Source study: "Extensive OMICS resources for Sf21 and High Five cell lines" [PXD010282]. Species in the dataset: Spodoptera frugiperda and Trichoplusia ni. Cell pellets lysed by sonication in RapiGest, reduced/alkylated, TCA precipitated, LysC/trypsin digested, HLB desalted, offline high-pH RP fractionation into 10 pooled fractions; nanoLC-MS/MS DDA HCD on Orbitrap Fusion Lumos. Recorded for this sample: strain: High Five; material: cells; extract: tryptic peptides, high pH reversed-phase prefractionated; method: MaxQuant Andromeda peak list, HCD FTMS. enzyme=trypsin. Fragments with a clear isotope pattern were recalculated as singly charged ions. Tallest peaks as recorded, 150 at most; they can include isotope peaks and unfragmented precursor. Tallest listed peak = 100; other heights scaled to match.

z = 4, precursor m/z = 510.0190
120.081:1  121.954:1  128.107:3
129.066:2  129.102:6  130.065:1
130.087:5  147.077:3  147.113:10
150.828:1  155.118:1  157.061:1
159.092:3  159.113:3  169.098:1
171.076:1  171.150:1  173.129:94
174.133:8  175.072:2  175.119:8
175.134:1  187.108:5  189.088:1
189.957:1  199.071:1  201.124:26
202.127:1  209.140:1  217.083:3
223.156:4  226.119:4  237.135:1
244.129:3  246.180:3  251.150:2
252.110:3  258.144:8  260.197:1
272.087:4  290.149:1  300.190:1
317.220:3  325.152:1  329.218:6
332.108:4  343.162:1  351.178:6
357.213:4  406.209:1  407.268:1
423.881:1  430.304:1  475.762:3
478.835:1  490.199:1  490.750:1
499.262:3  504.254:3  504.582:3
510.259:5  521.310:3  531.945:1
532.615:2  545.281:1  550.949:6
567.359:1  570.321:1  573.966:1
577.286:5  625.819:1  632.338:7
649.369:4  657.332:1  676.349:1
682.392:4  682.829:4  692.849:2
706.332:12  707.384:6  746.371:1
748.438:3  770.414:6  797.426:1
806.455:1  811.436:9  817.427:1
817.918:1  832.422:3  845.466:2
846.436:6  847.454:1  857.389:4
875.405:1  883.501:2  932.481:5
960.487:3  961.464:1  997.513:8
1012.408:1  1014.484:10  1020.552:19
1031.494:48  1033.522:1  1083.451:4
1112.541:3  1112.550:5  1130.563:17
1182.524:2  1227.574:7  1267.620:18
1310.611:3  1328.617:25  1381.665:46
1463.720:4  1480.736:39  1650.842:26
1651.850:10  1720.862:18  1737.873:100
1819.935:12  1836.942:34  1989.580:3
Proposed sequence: TVVSGLVNHVPIDEMRDR [almost certain]
Molecular formula: C86H145N27O28S; Theoretical neutral mass: 2036.0473 Da; Error: -0.2 ppm; Intensity explained: 65%; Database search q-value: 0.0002; Observed mass: 2036.047 Da
Peak assignments: 175.119 = y1, 290.149 = y2, 577.286 = y4, 706.332 = y5, 1031.494 = y8, 1130.563 = y9, 1267.620 = y10, 1381.665 = y11, 1480.736 = y12, 531.945 = y13^3, 1650.842 = y14, 550.949 = y14^3, 1737.873 = y15, 1836.942 = y16, 201.124 = b2, 300.190 = b3, 1112.550 = y9-H2O, 682.829 = y11-NH3^2, 1463.720 = y12-NH3, 173.129 = a2, 159.113 = internal VS-CO, 169.098 = internal VS-H2O, 187.108 = internal VS, 209.140 = internal HV-CO, 226.119 = internal VSG-H2O, 237.135 = internal HV, 244.129 = internal VSG, 252.110 = internal NH, 258.144 = internal SGL, 351.178 = internal VNH, 357.213 = internal VSGL, 174.133 = a2 13C, 175.134 = a2 13C2, 202.127 = b2 13C, 1651.850 = y14 13C